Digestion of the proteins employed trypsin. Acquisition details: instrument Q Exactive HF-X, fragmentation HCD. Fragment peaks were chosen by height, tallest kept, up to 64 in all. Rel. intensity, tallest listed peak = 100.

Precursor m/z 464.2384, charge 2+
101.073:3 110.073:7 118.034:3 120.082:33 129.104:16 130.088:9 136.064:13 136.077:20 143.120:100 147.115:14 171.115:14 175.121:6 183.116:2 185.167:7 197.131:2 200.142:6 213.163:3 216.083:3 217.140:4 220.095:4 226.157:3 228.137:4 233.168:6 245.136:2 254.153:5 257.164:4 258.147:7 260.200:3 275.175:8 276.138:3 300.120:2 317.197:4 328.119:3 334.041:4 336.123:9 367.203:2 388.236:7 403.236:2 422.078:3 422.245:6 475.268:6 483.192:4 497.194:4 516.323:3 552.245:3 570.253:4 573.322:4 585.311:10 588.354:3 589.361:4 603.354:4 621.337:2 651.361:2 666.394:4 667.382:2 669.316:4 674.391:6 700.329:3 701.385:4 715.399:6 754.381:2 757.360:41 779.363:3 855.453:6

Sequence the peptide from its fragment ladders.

The neutral mass of the precursor (m/z 464.2384, 2+) is 926.462 Da.

y series (read from the C-terminus; start 19.018, water plus a proton):
y1 147.115: +128.097 = K
y2 275.175: +128.060 = Q
y3 422.245: +147.070 = F
y4 585.311: +163.066 = Y
y6 757.360: +172.049 = a gap that fits D + G (order open)
From: last y ion; to: whole peptide (MH+); difference: 170.11 = a gap that fits A + V, or G + L/I (order open)

Series: b; read from: N-terminus; start: a proton (1.007):
b2 171.115: +170.108 = a gap that fits A + V, or G + L/I (order open)
b3 228.137: +57.022 = G

The complement of y 585.311 lies 115.03 from b 228.137: D

Putting the steps together: <gap 170.108>GDYFQK. This is not a full sequence.

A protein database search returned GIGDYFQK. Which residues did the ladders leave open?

170.108 Da is GI, whose residues add up to 170.106.
Total: 926.450 Da calculated, 926.462 Da from the precursor.

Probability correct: 99%
Assignments: 147.115 y(1), 275.175 y(2), 422.245 y(3), 585.311 y(4), 757.360 y(6), 171.115 b(2), 228.137 b(3), 129.104 y(1)-H2O, 130.088 y(1)-NH3, 257.164 y(2)-H2O, 258.147 y(2)-NH3, 143.120 a(2), 200.142 a(3), 276.138 int FQ, 336.123 int GDY, 483.192 int GDYF, 101.073 Imm-Q, 120.082 Imm-F, 136.077 Imm-Y